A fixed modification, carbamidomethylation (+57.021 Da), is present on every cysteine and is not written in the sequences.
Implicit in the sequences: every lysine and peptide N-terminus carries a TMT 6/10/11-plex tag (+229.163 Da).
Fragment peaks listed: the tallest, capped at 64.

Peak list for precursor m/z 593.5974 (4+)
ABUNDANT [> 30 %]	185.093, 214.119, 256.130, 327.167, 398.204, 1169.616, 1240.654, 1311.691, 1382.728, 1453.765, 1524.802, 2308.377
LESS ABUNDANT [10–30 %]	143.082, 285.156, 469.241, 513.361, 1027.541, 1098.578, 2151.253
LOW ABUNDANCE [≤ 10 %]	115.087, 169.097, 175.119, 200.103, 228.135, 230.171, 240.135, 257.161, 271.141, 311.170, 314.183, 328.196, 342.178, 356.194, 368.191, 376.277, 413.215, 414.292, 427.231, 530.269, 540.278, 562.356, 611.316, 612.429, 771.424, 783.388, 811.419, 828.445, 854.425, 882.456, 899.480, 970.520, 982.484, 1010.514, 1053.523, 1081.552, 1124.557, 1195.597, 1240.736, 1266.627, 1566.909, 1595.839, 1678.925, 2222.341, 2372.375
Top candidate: ALVVEM[Oxidation]SRPRPLNTWK, 0.90
Mods: oxidation on M6 | Chemical formula: C101[13C]8H181N27[15N]2O27S | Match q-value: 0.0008 | From protein: RNA-binding protein 14 (RBM14, Q96PK6) | Protein positions: 65-80 | Measured neutral mass: 2370.360 Da
Annotated peaks:
513.361 → b3
376.277 → y1
230.171 → intact tag
414.292 → b2
1240.736 → y8
612.429 → b4
562.356 → y2
1566.909 → y11-CH4SO

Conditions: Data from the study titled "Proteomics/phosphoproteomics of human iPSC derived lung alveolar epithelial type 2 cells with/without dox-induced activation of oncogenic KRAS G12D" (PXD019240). The sample comes from Homo sapiens. Experimental condition: strain: iPSC line with NKX2-1 GFP and SFTPC tdTomato reporters; material: iPSC-derived alveolar epithelial type 2 cells; genotype: doxycycline-inducible KRAS G12D in AAVS1; extract: whole proteome; tmt mix: doxycycline vs vehicle. The sample was digested using trypsin. Mass spectrometer used: Q Exactive HF-X. Multiply charged fragments may be listed at their singly charged m/z, since the data were charge-deconvoluted.